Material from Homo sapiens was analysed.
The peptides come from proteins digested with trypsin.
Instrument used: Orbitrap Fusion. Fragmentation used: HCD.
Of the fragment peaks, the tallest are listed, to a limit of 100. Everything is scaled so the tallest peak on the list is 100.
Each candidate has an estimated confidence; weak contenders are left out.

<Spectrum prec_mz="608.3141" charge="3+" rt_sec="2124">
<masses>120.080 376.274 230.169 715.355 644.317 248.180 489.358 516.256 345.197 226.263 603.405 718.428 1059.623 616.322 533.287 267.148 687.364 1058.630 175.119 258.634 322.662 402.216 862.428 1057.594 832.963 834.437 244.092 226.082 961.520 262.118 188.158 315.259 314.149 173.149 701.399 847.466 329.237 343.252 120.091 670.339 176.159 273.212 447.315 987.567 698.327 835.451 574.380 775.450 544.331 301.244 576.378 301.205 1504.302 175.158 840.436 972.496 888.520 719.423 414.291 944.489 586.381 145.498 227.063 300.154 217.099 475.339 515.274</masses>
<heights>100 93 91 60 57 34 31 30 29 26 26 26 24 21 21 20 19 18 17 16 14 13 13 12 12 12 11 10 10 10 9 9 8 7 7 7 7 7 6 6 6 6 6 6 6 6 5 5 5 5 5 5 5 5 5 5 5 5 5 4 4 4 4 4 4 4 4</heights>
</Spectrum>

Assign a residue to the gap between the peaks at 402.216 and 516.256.
A residue mass of 114.043, that of asparagine (N), matches the observed gap of 114.040.

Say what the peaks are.
120.080 (imm(F)) | 226.082 (NE-18 internal) | 230.169 (intact tag) | 244.092 (NE internal) | 262.118 (FN internal) | 345.197 (b1) | 376.274 (y1) | 402.216 (b2) | 489.358 (y2) | 516.256 (b3) | 586.381 (y3-17) | 603.405 (y3) | 616.322 (a4) | 644.317 (b4) | 687.364 (a5) | 698.327 (b5-17) | 701.399 (y4-17) | 715.355 (b5) | 718.428 (y4) | 847.466 (y5) | 862.428 (b6) | 944.489 (y6-17) | 961.520 (y6)

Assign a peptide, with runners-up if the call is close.
[TMT6plex]-N[Deamidated]GNQAFNEDNLK[TMT6plex]
Posterior probability: 99%
Runners-up: -

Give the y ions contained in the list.
y1, y2, y3, y4, y5 and y6.

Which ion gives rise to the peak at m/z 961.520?
That's y6 at m/z 961.520, in other words the last 6 residues (NEDNLK), charge 1+.

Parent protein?
Ragulator complex protein LAMTOR2 (LAMTOR2, Q9Y2Q5), residues 59 to 70.